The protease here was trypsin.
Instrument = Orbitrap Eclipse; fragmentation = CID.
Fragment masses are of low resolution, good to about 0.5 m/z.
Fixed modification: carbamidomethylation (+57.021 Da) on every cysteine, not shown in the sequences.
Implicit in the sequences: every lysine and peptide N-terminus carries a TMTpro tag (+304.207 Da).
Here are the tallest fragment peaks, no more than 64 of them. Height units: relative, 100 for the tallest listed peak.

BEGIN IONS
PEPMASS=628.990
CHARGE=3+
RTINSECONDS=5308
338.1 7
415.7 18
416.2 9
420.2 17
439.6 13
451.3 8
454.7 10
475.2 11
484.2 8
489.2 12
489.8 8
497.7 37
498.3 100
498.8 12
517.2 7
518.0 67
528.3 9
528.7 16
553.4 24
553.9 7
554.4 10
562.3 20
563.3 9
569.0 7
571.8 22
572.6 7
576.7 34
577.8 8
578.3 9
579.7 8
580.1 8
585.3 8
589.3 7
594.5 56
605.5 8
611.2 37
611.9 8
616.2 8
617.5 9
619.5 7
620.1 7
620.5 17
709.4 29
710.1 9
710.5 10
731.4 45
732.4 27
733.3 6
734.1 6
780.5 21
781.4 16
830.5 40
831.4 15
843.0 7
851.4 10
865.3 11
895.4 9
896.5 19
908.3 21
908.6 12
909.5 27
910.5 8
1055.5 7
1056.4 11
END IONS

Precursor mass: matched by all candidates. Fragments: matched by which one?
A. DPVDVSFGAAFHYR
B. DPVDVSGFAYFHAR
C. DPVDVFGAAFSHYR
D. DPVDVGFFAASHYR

C

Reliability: 0.99
Assigned peaks:
mz,ion
338.1,y2
475.2,y3
562.3,y4
709.4,y5
780.5,y6
851.4,y7
908.3,y8
454.7,y8²⁺
1055.5,y9
528.7,y9²⁺
420.2,b1
517.2,b2
616.2,b3
731.4,b4
830.5,b5
518.0,b7²⁺
553.4,b8²⁺
563.3,y4 M+1
732.4,b4 M+1
831.4,b5 M+1